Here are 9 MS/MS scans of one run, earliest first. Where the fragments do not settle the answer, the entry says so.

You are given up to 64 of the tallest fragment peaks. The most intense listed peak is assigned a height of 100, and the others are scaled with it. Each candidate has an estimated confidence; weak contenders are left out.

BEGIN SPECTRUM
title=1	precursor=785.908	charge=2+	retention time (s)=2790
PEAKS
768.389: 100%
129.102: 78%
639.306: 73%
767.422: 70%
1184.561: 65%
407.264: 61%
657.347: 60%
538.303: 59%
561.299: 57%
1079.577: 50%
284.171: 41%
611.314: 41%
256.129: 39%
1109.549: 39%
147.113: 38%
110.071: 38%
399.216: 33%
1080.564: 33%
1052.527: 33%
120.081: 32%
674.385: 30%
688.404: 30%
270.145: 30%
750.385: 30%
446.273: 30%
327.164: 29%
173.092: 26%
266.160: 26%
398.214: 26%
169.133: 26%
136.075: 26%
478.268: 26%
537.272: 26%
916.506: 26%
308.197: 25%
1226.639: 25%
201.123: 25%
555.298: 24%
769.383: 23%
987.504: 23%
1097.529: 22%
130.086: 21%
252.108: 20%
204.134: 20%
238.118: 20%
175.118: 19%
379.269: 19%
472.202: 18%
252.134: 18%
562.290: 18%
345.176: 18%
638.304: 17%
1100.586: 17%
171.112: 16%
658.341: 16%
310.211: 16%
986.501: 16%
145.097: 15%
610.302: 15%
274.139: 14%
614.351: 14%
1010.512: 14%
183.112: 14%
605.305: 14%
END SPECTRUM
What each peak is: {"y1": 147.113, "y4": 446.273, "y5": 561.299, "y6": 674.385, "y8": 916.506, "y9": 1079.577, "y10": 1226.639, "y13++": 750.385, "b2": 173.092, "b3": 274.139, "b4": 345.176, "b9": 1010.512, "y1-H2O": 129.102, "y1-NH3": 130.086, "y10-NH3++": 605.305, "b3-H2O": 256.129, "b4-H2O": 327.164, "a2": 145.097, "imm(F)": 120.081, "imm(Y)": 136.075}
Peptide: ATTAFYEIIN[Deamidated]GNKK
Confidence in the match: 95%
Mods: deamidation on N10
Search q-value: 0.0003
Neutral mass: 1569.801 Da

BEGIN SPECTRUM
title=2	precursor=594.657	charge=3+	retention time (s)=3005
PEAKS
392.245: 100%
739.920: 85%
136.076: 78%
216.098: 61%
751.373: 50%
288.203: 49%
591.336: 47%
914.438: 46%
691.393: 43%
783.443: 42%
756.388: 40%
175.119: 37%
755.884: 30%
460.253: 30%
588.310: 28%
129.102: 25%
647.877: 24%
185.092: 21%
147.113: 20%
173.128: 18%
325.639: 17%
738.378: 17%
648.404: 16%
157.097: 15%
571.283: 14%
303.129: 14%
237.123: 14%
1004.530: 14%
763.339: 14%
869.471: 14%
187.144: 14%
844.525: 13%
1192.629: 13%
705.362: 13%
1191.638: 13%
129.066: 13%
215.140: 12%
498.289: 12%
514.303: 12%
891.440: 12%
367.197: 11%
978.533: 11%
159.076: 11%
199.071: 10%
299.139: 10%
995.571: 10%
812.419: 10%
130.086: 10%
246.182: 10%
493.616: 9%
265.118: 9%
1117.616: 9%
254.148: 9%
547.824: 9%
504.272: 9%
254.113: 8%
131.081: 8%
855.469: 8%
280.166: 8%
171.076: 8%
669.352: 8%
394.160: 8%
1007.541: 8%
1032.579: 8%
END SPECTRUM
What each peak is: {"y1": 175.119, "y2": 288.203, "y4": 514.303, "y6++": 392.245, "y8": 995.571, "y8++": 498.289, "y9++": 547.824, "y10++": 591.336, "y11++": 647.877, "y12++": 691.393, "y13++": 739.920, "y13+++": 493.616, "y14++": 783.443, "b2": 216.098, "b3": 303.129, "y8-NH3": 978.533, "b2-NH3": 199.071, "b14-H2O++": 738.378, "int. SP-CO": 157.097, "int. SP": 185.092}
Peptide: TNSPSISVPDIRPEIR as its M+1 isotope
Confidence in the match: 99%
Mods: none
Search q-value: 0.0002
Neutral mass: 1780.949 Da (M+1 peak)

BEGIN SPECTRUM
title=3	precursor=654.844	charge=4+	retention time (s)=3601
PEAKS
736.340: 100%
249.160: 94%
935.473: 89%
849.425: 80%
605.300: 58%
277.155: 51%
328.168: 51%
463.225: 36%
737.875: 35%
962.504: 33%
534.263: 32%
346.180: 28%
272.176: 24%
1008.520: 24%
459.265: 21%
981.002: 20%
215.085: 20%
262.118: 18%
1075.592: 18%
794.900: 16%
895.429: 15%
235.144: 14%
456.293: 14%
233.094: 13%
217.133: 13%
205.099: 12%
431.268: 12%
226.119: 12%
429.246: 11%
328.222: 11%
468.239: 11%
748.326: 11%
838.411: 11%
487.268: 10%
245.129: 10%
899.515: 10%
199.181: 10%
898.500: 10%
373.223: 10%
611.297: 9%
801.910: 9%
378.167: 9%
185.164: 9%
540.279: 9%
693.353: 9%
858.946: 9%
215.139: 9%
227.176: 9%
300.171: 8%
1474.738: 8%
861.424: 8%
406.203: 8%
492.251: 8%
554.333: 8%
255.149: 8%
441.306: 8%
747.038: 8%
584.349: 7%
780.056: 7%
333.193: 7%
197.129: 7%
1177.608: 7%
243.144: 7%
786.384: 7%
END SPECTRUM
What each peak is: {"y16++": 895.429, "b6": 584.349, "y4-NH3": 459.265}
Peptide: QLAGTILKDIESSELSNHDSSTLR as its M+2 isotope
Confidence in the match: 35%
Neutral mass: 2615.347 Da (M+2 peak)

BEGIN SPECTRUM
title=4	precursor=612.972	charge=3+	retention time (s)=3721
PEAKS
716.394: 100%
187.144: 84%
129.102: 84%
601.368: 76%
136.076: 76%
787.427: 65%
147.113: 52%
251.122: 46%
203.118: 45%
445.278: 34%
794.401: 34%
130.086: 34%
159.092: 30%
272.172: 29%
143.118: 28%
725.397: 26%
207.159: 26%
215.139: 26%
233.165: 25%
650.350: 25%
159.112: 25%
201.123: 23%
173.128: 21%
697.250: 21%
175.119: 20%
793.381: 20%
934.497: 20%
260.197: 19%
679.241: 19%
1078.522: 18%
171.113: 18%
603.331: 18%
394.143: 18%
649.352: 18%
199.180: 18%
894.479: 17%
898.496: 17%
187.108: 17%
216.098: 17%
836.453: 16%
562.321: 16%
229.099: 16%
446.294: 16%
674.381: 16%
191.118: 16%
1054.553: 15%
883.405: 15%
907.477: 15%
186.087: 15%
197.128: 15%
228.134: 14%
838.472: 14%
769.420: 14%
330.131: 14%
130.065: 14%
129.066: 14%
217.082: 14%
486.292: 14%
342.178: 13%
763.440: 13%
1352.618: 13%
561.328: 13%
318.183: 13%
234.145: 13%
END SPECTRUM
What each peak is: {"y1": 147.113, "y4": 446.294, "y5": 561.328, "y9": 1078.522, "b2": 215.139, "y1-H2O": 129.102, "y1-NH3": 130.086, "b2-H2O": 197.128, "a2": 187.144, "imm(W)": 159.092}
Peptide: TINTPMVTDN[Deamidated]WDLSVK as its M+2 isotope
Confidence in the match: 45%
Competing matches: TIN[Deamidated]TPMVTDNWDLSVK as its M+2 isotope (prob. 15%); TINTPMVTDNWDLSVK as its M+3 isotope (prob. 5%)
The 1 Da shift has two readings: isotope or deamidation.
Neutral mass: 1835.894 Da (M+2 peak)

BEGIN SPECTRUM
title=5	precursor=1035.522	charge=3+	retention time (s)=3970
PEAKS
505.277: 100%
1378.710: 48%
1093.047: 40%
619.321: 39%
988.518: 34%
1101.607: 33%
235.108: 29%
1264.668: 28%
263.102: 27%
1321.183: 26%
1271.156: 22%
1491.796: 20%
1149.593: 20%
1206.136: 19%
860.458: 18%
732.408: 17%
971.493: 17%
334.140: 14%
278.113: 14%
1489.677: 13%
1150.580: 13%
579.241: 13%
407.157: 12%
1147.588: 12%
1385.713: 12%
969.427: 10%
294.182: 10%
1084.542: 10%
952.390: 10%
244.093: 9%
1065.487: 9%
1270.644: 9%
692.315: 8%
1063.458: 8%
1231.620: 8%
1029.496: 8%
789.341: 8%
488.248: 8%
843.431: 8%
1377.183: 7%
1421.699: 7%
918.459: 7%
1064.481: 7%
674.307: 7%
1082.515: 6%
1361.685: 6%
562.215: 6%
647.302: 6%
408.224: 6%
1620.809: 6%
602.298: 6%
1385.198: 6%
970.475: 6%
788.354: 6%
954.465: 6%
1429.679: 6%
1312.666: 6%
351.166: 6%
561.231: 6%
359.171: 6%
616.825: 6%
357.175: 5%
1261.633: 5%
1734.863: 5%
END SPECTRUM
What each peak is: {"y10": 1231.620, "y18++": 1093.047, "y19++": 1149.593, "y20++": 1206.136, "y21++": 1270.644, "y22++": 1321.183, "y23++": 1385.198, "b2": 263.102, "b3": 334.140, "b8": 918.459, "y16-NH3++": 971.493, "y18-NH3++": 1084.542, "y21-H2O++": 1261.633, "y22-NH3++": 1312.666, "b7-NH3": 788.354, "a2": 235.108, "int. QEV": 357.175, "y21++ iso1": 1271.156}
Peptide: DFAQTELLPEVIERDDAQRFPEQEVK as its M+2 isotope
Confidence in the match: 90%
Mods: none
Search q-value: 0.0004
Neutral mass: 3103.544 Da (M+2 peak)

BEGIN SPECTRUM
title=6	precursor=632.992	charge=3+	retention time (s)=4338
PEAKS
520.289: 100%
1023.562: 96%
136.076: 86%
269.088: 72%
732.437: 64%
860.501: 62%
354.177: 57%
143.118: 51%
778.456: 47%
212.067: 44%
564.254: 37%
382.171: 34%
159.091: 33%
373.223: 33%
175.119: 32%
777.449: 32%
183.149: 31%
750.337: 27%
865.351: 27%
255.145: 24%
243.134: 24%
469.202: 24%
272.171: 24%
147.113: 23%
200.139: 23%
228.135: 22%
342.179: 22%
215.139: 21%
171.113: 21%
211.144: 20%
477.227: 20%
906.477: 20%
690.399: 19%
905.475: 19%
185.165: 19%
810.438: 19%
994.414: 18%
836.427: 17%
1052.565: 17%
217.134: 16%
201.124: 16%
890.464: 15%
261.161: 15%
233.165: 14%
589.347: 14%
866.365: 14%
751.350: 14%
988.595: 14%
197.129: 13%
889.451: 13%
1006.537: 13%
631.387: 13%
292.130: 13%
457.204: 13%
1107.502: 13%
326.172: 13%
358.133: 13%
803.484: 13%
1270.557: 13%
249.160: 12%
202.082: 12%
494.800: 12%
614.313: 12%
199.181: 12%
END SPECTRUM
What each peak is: {"y1": 175.119, "y2": 272.171, "y3": 373.223, "y4": 520.289, "y6": 732.437, "y7": 803.484, "y8": 860.501, "y9": 1023.562, "y2-NH3": 255.145, "y9-NH3": 1006.537, "b3-H2O": 212.067, "b4-H2O": 269.088, "b5-H2O": 382.171, "b6-H2O": 469.202, "a3": 202.082, "int. GI-CO": 143.118, "int. GI": 171.113, "int. IS": 201.124, "int. GGI": 228.135, "int. LF-CO": 233.165, "int. LF": 261.161, "int. YGA": 292.130, "imm(Y)": 136.076}
Peptide: GN[Deamidated]GGISSNSVYGAVLFTPR
Confidence in the match: 60%
Competing matches: GNGGISSNSVYGAVLFTPR as its M+1 isotope (prob. 30%)
The 1 Da shift has two readings: isotope or deamidation.
Neutral mass: 1895.954 Da

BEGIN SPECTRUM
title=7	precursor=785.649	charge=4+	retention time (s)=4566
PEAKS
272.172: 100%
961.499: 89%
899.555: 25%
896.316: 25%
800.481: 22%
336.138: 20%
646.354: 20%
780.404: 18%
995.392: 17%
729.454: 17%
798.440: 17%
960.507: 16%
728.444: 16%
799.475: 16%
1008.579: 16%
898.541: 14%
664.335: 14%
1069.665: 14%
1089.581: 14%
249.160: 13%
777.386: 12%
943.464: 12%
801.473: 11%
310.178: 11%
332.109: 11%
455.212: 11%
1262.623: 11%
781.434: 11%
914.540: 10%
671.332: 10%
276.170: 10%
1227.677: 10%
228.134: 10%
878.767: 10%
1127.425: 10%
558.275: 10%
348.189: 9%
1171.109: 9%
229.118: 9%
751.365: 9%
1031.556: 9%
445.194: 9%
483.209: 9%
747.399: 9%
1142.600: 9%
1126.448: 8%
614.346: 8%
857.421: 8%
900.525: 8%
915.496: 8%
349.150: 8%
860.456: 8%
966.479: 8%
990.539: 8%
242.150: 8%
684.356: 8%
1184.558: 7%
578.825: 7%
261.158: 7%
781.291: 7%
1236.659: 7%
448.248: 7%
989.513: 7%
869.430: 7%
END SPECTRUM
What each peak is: {"y2": 261.158, "y3": 348.189, "y6": 646.354, "y9": 960.507, "b3": 332.109, "b4": 445.194, "b5": 558.275, "b8-H2O": 869.430, "b9-H2O": 966.479}
Peptide: TDDLIVTEPLSPSTGFQFTQSNIGQISNK as its M+2 isotope
Confidence in the match: 75%
Competing matches: TDDLIVTEPLSPSTGFQFTQSN[Deamidated]IGQISNK as its M+1 isotope (prob. 10%)
The 1 Da shift has two readings: isotope or deamidation.
Neutral mass: 3138.567 Da (M+2 peak)

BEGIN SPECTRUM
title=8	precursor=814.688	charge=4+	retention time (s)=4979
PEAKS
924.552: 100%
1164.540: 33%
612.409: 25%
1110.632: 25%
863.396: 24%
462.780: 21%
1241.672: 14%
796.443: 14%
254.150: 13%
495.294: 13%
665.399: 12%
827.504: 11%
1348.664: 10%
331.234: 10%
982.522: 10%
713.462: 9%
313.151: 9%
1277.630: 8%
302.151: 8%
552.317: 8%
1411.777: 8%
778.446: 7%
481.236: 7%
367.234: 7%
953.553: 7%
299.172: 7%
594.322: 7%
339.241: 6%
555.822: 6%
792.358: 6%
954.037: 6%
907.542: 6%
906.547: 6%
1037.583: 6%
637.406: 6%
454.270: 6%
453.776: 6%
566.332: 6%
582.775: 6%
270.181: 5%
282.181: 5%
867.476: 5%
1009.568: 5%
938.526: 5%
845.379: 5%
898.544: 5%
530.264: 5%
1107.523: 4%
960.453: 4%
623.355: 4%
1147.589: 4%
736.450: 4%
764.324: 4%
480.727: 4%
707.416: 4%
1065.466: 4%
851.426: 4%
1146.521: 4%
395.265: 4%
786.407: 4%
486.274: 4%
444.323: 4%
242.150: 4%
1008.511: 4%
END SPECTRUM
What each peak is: {"y3": 331.234, "y4": 444.323, "y6": 612.409, "y7": 713.462, "y8": 827.504, "y9": 924.552, "y9++": 462.780, "y10": 1110.632, "y10++": 555.822, "y11": 1241.672, "y13": 1411.777, "b3": 270.181, "b5": 530.264, "b7": 792.358, "b8": 863.396, "b9": 960.453, "b10": 1107.523, "b11": 1164.540, "b12": 1277.630, "b13": 1348.664, "y9-H2O": 906.547, "y9-H2O++": 453.776, "y9-NH3++": 454.270, "b8-H2O": 845.379, "b11-H2O": 1146.521, "int. LQ": 242.150, "int. PVG": 254.150, "int. IAP": 282.181, "int. GLQ": 299.172, "int. LGM": 302.151, "int. PNT": 313.151, "int. PVGL": 367.234, "int. PAIL": 395.265, "int. PFGIA": 486.274, "int. PVGLQ": 495.294, "int. PVGLQG": 552.317, "int. PNTPAI": 594.322}
Peptide: VLGMEFDAPFGIAPVGLQGLMWPNTPAILAK as its M+2 isotope
Confidence in the match: 98%
Mods: none
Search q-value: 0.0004
Neutral mass: 3254.723 Da (M+2 peak)

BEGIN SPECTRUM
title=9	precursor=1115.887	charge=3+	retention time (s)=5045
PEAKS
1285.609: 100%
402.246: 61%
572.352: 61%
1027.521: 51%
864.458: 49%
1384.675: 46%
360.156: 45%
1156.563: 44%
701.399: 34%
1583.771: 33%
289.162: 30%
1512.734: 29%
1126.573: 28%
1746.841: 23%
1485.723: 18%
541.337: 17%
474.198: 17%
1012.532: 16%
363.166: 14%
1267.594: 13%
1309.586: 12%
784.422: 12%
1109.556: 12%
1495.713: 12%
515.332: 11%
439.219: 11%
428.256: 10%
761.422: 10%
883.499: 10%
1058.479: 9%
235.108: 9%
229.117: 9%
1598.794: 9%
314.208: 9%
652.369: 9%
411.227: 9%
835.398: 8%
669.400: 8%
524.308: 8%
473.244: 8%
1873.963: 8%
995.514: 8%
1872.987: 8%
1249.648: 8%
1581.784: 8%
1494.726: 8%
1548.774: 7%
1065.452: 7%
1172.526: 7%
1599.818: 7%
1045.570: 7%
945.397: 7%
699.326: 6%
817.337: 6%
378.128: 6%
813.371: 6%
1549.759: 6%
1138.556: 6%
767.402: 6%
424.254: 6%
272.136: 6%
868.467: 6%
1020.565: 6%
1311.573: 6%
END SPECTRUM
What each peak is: {"y2": 289.162, "y3": 402.246, "y4": 515.332, "y5": 572.352, "y6": 701.399, "y7": 864.458, "y8": 1027.521, "y9": 1156.563, "y10": 1285.609, "y11": 1384.675, "y12": 1512.734, "y13": 1583.771, "y14": 1746.841, "b3": 314.208, "b5": 541.337, "b7": 669.400, "b8": 784.422, "b10": 1012.532, "b11": 1126.573, "b14": 1485.723, "b15": 1598.794, "y2-NH3": 272.136, "y9-H2O": 1138.556, "y10-H2O": 1267.594, "y12-H2O": 1494.726, "y12-NH3": 1495.713, "b4-NH3": 411.227, "b5-NH3": 524.308, "b7-NH3": 652.369, "b8-NH3": 767.402, "b10-NH3": 995.514, "b15-NH3": 1581.784, "p-H2O+++": 1109.556, "int. VE": 229.117, "int. YA": 235.108, "int. PFD": 360.156, "int. YAQ": 363.166, "int. PFDI": 473.244, "int. NPFD": 474.198}
Peptide: TLVNLGADVENPFDIYAQVEEYYEGIINR as its M+1 isotope
Confidence in the match: 99%
Mods: none
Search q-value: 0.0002
Neutral mass: 3344.639 Da (M+1 peak)

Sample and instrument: Sample origin: Maribacter sp. MAR_2009_72. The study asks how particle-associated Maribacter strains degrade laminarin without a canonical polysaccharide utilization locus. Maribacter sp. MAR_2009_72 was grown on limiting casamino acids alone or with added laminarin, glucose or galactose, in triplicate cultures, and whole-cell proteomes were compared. Experimental condition: strain: MAR_2009_72 (DSM 29384); material: cells; medium: HaHa_100V with 0.3 g/L casamino acids; treatment: galactose; dose: 2 g/L; time: harvest at OD600 0.25. Proteins were subjected to digestion with trypsin. Fragment spectra were generated by HCD and measured on Q Exactive HF.